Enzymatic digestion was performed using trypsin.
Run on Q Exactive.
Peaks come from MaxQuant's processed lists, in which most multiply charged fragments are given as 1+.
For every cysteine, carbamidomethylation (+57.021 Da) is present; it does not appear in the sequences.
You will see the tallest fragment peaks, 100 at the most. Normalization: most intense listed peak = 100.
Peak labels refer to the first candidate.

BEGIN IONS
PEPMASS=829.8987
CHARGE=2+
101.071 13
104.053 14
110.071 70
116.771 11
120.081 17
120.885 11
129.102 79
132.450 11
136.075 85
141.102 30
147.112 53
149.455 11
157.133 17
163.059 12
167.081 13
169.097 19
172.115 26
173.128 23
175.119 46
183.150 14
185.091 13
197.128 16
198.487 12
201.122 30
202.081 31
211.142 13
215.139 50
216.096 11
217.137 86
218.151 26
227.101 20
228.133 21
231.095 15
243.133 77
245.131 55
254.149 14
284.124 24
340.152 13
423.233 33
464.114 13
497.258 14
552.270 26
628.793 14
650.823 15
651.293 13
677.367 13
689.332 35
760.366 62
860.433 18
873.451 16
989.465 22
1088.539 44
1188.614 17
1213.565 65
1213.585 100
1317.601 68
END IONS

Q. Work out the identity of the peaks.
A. 104.053: Imm-M | 110.071: Imm-H | 120.081: Imm-F | 175.119: y1 | 217.137: a2 | 245.131: b2 | 423.233: y3 | 552.270: y4 | 650.823: y11++ | 689.332: y5 | 760.366: y6 | 873.451: y7 | 1213.585: y10

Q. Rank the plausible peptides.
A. MLNSPENIAHEFTR 0.99

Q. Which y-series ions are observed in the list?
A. y1, y3, y4, y5, y6, y7, y10 and y11.

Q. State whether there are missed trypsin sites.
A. None were missed.

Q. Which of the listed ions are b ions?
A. b2.

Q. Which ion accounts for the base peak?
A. m/z 1213.585 = y10; the last 10 residues (PENIAHEFTR), charge 1+.